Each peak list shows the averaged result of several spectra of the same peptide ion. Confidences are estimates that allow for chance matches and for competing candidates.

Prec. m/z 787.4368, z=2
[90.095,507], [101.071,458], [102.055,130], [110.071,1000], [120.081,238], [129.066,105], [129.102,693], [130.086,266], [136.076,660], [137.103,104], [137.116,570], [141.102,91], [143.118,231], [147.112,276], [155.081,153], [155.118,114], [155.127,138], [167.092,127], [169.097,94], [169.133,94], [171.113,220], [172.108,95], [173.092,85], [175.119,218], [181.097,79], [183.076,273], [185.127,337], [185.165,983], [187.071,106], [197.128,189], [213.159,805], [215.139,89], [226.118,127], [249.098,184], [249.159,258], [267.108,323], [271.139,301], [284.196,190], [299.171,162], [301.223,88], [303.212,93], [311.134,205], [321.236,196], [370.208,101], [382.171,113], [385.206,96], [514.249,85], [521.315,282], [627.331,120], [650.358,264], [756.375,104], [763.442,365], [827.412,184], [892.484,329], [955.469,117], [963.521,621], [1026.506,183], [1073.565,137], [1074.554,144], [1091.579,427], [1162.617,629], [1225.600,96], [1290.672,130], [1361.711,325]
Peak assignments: 101.071 imm(Q), 102.055 imm(E), 137.116 y1-18, 155.127 y1, 185.165 a2, 213.159 b2, 271.139 internal AQA, 284.196 b3, 299.171 internal VAQ, 321.236 y2, 370.208 internal VAQA, 521.315 y4, 650.358 y5, 763.442 y6, 892.484 y7, 963.521 y8, 1073.565 y9-18, 1074.554 y9-17, 1091.579 y9, 1162.617 y10, 1290.672 y11, 1361.711 y12
Peptide: IVAQAQAEIEAER[Label:13C(6)15N(4)]K[Label:13C(6)15N(2)]
Match confidence: 0.99
Mods: a heavy SILAC label on R13 and a heavy SILAC label on K14
Formula: C54[13C]12H114N14[15N]6O23
Intensity explained: 47%
Taxon: Escherichia coli
Order not fixed by the main ion series: I1-V2, A11-E12

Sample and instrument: In terms of species, the sample is from Escherichia coli. Acquired with HCD fragmentation.